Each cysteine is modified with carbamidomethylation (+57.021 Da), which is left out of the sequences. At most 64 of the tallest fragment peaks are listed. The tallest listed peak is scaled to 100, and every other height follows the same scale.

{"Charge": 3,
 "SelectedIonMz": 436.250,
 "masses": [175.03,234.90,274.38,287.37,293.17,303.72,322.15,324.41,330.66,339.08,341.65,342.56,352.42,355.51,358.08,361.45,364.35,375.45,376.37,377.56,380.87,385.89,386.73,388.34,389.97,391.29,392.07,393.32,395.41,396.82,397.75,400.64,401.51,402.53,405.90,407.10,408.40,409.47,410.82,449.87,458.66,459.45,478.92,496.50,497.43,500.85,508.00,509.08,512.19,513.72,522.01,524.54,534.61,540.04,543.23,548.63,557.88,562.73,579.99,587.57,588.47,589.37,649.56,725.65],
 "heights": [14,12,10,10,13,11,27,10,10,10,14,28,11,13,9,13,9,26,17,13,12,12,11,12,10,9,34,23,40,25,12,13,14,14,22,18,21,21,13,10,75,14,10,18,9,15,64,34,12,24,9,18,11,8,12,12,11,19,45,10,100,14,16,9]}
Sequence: IK(ac)LVGS(ph)KGQVR
Probability: 0.80
Runners-up: (ac)-IKLVGS(ph)KGQVR (confidence 0.15)
Too few site-determining ions to place the modification firmly.
Matched peaks for the leading candidate:
m/z 175.03: y1+
m/z 512.19: y9++

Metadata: The sample is from Oryza sativa. Sample details: strain: Zhonghua 11 (japonica); material: seedlings; extract: anti-FLAG immunoprecipitation, in-gel trypsin digest. The instrument in this experiment was LTQ Orbitrap Velos. Expect fragment mass errors of up to 0.5 m/z.